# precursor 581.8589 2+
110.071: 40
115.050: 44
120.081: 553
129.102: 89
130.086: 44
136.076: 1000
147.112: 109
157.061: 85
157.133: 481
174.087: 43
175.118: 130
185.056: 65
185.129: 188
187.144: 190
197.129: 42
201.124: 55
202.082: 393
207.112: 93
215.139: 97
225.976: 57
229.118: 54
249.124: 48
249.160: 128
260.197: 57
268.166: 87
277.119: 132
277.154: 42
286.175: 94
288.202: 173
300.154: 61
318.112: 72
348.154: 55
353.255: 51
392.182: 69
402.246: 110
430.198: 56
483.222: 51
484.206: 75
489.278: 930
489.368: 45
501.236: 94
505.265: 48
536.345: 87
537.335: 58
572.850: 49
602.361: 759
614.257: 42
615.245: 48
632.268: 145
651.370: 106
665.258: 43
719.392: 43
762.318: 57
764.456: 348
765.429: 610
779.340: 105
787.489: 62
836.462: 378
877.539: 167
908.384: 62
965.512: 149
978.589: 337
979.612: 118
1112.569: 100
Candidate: ALTLLDYLLK
Reliability: tentative
Next best: ALTLLDYLIK (tentative)
Leucine and isoleucine cannot be told apart here.
Observed mass: 1161.703 Da
Ions assigned (best match): 147.112 -> y(1), 260.197 -> y(2), 536.345 -> y(4), 651.370 -> y(5), 764.456 -> y(6), 877.539 -> y(7), 978.589 -> y(8), 185.129 -> b(2), 286.175 -> b(3), 129.102 -> y(1)-H2O, 130.086 -> y(1)-NH3, 537.335 -> y(9)-H2O^2+, 268.166 -> b(3)-H2O, 157.133 -> a(2), 572.850 -> p-H2O^2+, 392.182 -> int LDY, 505.265 -> int LLDY, 136.076 -> immonium Y
Likely also present: SNIDAMFEAYISNLR (3+), giving 175.118 -> y(1), 202.082 -> b(2), 288.202 -> y(2), 402.246 -> y(3), 489.278 -> y(4), 602.361 -> y(5), 632.268 -> b(6), 765.429 -> y(6), 779.340 -> b(7), 836.462 -> y(7), 908.384 -> b(8), 1112.569 -> y(9)

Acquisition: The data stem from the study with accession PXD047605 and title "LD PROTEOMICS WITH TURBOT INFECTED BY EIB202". The biological source of the sample is Scophthalmus maximus. Recorded for this sample: material: liver lipid droplets; time: 48 hours post-injection; treatment: PBS injection (control). The enzyme used for digestion was trypsin. Fragment spectra were generated by HCD and measured on Q Exactive HF.